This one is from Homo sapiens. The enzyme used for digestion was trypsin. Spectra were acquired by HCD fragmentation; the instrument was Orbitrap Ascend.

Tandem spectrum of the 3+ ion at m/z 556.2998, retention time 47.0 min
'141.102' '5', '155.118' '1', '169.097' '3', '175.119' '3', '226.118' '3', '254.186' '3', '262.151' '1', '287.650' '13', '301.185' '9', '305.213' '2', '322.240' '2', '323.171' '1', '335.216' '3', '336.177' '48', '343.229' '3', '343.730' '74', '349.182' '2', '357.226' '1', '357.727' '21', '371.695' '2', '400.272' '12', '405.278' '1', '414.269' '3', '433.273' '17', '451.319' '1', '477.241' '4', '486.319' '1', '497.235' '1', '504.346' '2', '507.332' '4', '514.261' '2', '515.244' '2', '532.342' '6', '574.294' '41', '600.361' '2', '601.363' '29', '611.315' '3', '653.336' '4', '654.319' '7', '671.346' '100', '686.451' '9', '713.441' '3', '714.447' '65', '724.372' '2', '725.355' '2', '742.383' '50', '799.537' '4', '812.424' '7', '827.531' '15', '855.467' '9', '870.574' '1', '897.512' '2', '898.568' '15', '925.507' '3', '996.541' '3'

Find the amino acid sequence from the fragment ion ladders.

The precursor at m/z 556.2998, charge 3+, has a neutral mass of 1665.878 Da.

Series: y; read from: C-terminus; start: water plus a proton (19.018):
y1 175.119: +156.101 = R
y2 262.151: +87.032 = S
y3 349.182: +87.031 = S
y4 477.241: +128.059 = Q
y5 574.294: +97.053 = P
y6 671.346: +97.052 = P
y7 742.383: +71.037 = A
y8 855.467: +113.084 = L/I
Gap from the last y ion to MH+: 811.42 = residues left unassigned

b ions, from the N-terminus, starting at a proton (1.007):
b1 433.273: +432.266 = Q with the terminal +304.21
b2 532.342: +99.069 = V
b 812.424: +280.082 = residues left unassigned
b 925.507: +113.083 = L/I
b 996.541: +71.034 = A

The steps fix (tmtpro)-QV{280.082}LAPPQSSR, where a mass stands for residues that they leave open. Read L as L or I.

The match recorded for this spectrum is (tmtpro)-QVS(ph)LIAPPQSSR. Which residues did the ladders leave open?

280.082 Da is S(ph)L, whose residues add up to 280.082.
The peptide's calculated mass is 1665.878 Da.

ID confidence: 99%
Peak annotations: 671.35 is y(6), 714.45 is b(4)-H3PO4, 742.38 is y(7), 336.18 is y(6)++, 574.29 is y(5), 601.36 is b(3)-H3PO4, 433.27 is b(1), 827.53 is b(5)-H3PO4, 898.57 is b(6)-H3PO4, 287.65 is y(5)++, 855.47 is y(8), 654.32 is y(6)-NH3, 812.42 is b(4), 532.34 is b(2), 141.10 is internal-AP-CO, 477.24 is y(4), 653.34 is y(6)-H2O, 175.12 is y(1), 169.10 is internal-AP, 925.51 is b(5), 996.54 is b(6), 226.12 is internal-PQ, 349.18 is y(3), 724.37 is y(7)-H2O, 504.35 is a(2), 371.70 is y(7)++, 725.36 is y(7)-NH3, 305.21 is intact tag, 897.51 is a(5), 405.28 is a(1), 323.17 is internal-PPQ, 262.15 is y(2), 497.24 is internal-PPQSS